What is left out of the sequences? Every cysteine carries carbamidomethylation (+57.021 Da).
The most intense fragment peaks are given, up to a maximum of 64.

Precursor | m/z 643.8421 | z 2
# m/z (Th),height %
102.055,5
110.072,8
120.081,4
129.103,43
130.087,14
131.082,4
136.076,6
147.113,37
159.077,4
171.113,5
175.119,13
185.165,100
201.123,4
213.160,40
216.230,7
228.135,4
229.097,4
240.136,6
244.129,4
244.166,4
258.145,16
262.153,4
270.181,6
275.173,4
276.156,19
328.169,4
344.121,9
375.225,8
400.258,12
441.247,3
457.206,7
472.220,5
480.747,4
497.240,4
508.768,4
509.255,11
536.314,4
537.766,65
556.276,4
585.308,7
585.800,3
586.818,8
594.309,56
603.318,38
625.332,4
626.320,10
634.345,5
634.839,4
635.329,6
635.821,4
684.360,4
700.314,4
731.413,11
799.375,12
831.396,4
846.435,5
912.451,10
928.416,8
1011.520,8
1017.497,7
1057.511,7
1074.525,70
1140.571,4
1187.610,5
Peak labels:
- 185.165: a2
- 1074.525: y10
- 537.766: y10^2
- 594.309: y11^2
- 129.103: y1-H2O
- 213.160: b2
- 603.318: y5
- 147.113: y1
- 276.156: y2
- 258.145: y2-H2O
- 130.087: y1-NH3
- 731.413: y6
- 509.255: y9^2
- 912.451: b9
- 344.121: int(GGND)
- 1011.520: b10
- 375.225: y3
- 585.308: y5-H2O
- 1017.497: y9
- 1057.511: y10-NH3
- 635.329: prec-NH3^2
- 270.181: b3
- 846.435: y7
- 1187.610: y11
- 102.055: E immonium
- 472.220: int(DKPM)
- 171.113: int(LG)
- 1140.571: b11
- 480.747: y8^2
- 244.129: int(DK)
- 328.169: int(PMV)
- 556.276: b6
- 634.839: prec-H2O^2
- 228.135: int(LGG)
- 684.360: b7
- 441.247: b5
- 585.800: y11-NH3^2
Ranking:
  VLGGNDKPMVEK (confidence 0.99)
Elemental formula: C55H95N15O18S
Theoretical neutral mass: 1285.6700 Da
Share of listed intensity explained: 80%
Bond coverage: 10 of 11
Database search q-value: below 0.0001
Organism: Ectocarpus siliculosus
Neutral mass: 1285.670 Da

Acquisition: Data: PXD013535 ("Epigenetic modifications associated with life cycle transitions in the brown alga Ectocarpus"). Material from Ectocarpus siliculosus was analysed. Conditions of this sample: strain: Ec32; material: histones from isolated nuclei; extract: acid-extracted histones, SDS-PAGE gel band, protease digest. Proteins were digested with trypsin. Acquisition: HCD on Q Exactive HF-X.